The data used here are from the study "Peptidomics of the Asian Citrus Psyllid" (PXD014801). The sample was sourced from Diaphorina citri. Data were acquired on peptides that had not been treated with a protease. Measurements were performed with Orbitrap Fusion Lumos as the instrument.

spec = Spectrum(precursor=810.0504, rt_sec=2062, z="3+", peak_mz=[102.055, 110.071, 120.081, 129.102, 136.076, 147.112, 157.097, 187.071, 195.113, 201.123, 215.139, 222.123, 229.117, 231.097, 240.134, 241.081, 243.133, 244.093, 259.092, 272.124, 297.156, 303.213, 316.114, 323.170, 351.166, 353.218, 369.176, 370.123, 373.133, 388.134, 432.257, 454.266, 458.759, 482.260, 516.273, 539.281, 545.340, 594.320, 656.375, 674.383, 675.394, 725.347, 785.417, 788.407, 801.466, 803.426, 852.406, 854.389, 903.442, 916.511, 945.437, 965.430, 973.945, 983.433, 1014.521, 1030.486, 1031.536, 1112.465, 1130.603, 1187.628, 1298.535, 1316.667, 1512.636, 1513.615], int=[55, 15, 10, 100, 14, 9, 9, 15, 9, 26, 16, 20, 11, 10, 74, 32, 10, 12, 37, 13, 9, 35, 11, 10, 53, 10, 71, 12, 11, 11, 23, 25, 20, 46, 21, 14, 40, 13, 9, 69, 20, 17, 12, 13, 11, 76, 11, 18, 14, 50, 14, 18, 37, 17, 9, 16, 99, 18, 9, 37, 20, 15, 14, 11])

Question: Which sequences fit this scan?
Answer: (pyro)-QKELGGEEEEEGVDLEELERK [0.99]

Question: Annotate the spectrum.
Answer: 147.112 y1; 303.213 y2; 432.257 y3; 545.340 y4; 674.383 y5; 803.426 y6; 916.511 y7; 458.759 y7 2+; 1031.536 y8; 516.273 y8 2+; 1130.603 y9; 1187.628 y10; 594.320 y10 2+; 1316.667 y11; 852.406 y14 2+; 945.437 y16 2+; 973.945 y17 2+; 1030.486 y18 2+; 240.134 b2; 369.176 b3; 482.260 b4; 539.281 b5; 725.347 b7; 854.389 b8; 983.433 b9; 1112.465 b10; 1298.535 b12; 1512.636 b14; 129.102 y1-H2O; 656.375 y5-H2O; 785.417 y6-H2O; 1014.521 y8-NH3; 222.123 b2-H2O; 351.166 b3-H2O; 965.430 b9-H2O; 454.266 a4; 157.097 int. GV; 187.071 int. GE; 201.123 int. DL-CO; 215.139 int. EL-CO; 229.117 int. DL; 231.097 int. EE-CO; 241.081 int. EE-H2O; 243.133 int. EL; 244.093 int. GGE; 259.092 int. EE; 272.124 int. GVD; 316.114 int. GEE; 370.123 int. EEE-H2O; 373.133 int. GGEE; 388.134 int. EEE; 102.055 imm. E

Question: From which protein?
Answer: Lon protease homolog (LOC103517923, A0A1S4ELY5), residues 123 to 143; number of other genes with the same peptide: 1.